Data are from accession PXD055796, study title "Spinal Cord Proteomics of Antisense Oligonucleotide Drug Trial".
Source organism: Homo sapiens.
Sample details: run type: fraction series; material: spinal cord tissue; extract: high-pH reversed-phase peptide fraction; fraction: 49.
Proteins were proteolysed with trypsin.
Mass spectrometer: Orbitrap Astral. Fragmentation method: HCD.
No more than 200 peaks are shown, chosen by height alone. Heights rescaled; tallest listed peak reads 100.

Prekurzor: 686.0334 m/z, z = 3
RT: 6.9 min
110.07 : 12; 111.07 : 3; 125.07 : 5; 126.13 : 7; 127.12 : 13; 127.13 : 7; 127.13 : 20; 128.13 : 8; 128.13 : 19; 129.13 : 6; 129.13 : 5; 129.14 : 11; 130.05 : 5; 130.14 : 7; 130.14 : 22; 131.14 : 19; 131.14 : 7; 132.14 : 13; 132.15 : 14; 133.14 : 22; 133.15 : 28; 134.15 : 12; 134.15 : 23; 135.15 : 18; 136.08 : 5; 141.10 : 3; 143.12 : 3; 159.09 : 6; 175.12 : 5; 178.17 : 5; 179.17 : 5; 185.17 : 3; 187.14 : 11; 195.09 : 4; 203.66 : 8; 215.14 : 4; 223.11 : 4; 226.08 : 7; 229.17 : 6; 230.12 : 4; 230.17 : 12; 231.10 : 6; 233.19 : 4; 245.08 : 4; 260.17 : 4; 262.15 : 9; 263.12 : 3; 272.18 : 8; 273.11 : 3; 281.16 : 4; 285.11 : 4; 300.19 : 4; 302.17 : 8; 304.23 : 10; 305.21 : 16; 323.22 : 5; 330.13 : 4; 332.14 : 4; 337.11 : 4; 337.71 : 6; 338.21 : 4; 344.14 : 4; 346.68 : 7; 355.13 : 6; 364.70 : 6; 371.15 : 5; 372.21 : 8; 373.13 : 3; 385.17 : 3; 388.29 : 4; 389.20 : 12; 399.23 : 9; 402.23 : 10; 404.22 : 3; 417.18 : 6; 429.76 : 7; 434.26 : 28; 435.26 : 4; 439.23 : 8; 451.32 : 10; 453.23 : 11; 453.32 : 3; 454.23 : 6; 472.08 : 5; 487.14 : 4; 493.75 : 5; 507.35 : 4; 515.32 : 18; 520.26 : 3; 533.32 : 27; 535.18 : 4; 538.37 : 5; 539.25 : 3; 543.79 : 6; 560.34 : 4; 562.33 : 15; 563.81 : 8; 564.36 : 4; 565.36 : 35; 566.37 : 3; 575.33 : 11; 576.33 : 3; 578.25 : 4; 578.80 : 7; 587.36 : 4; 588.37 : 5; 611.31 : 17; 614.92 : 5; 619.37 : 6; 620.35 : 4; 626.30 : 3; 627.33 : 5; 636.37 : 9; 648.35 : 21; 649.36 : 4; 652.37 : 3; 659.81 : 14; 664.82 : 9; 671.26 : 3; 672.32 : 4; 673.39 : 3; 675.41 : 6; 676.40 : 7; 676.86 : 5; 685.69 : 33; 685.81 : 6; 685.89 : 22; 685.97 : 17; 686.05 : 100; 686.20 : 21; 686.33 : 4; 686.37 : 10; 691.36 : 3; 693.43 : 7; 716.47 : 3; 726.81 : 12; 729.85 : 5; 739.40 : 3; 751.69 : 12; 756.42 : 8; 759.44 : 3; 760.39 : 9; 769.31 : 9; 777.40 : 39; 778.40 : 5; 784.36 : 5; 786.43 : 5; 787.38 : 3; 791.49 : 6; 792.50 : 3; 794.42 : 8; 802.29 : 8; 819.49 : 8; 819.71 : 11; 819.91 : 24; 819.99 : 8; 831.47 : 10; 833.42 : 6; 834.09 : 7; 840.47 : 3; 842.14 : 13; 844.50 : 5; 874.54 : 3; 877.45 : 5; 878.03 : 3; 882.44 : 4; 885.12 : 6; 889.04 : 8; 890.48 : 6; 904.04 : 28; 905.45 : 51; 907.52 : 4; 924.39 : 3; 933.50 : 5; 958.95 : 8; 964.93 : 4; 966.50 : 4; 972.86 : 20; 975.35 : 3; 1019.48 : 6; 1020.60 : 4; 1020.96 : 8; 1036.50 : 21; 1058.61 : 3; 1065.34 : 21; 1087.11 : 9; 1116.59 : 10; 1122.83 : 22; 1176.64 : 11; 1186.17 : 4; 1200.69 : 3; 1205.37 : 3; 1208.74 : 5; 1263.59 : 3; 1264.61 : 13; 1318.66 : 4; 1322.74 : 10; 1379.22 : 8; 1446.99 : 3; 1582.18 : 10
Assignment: (tmtpro)-EVDEQMLN(deam)VQNK(tmtpro) [near certain]
PTMs: a TMTpro tag on the N-terminus, deamidation on N8 and a TMTpro tag on K12
Formula: C75[13C]14H148N18[15N]4O30S
Intensity explained: 35%
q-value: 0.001
Annotation: 126.13 tag reporter, 127.12 tag reporter, 127.13 tag reporter, 127.13 tag reporter, 128.13 tag reporter, 128.13 tag reporter, 129.13 tag reporter, 129.13 tag reporter, 129.14 tag reporter, 130.14 tag reporter, 130.14 tag reporter, 131.14 tag reporter, 131.14 tag reporter, 132.14 tag reporter, 132.15 tag reporter, 133.14 tag reporter, 133.15 tag reporter, 134.15 tag reporter, 134.15 tag reporter, 135.15 tag reporter, 305.21 whole tag, 344.14 int VDE, 373.13 int DEQ, 434.26 b1, 435.26 b1 13C, 451.32 y1, 515.32 b2-H2O, 533.32 b2, 565.36 y2, 566.37 y2 13C, 620.35 a3, 648.35 b3, 649.36 b3 13C, 675.41 y3-H2O, 676.40 y3-NH3, 693.43 y3, 777.40 b4, 778.40 b4 13C, 890.48 y5-NH3, 905.45 b5, 907.52 y5, 1019.48 b6-NH3, 1020.60 y6, 1036.50 b6, 1264.61 b8